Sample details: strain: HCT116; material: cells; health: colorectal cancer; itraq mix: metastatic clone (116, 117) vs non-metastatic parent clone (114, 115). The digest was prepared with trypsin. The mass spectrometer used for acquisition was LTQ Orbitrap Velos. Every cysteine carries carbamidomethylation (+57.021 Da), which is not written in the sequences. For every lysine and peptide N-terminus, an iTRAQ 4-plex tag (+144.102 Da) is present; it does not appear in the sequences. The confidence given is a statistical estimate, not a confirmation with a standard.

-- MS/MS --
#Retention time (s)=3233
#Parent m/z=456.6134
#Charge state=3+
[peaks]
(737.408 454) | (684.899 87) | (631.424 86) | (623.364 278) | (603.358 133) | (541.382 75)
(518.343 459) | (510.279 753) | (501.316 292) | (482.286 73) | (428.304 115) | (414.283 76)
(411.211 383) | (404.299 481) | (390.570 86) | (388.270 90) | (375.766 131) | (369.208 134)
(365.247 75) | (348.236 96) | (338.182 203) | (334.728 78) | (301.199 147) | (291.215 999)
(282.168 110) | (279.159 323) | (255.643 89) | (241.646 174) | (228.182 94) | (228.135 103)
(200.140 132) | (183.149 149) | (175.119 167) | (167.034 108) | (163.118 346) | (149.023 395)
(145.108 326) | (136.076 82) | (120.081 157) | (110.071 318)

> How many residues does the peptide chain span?
Residues: 9.

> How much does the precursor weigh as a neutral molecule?
A neutral mass of 1366.818 Da follows from (m/z − 1.00728) × 3.

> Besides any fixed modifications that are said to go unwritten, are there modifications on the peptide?
No modification to report.

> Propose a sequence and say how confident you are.
HEVININLK - 99%

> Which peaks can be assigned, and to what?
291.215 [y1], 404.299 [y2], 518.343 [y3], 631.424 [y4], 282.168 [b1], 411.211 [b2], 510.279 [b3], 255.643 [b3++], 623.364 [b4], 737.408 [b5], 369.208 [b5++], 501.316 [y3-NH3], 482.286 [a3], 200.140 [internal IN-CO], 228.135 [internal IN], 110.071 [Imm-H], 145.108 [whole tag]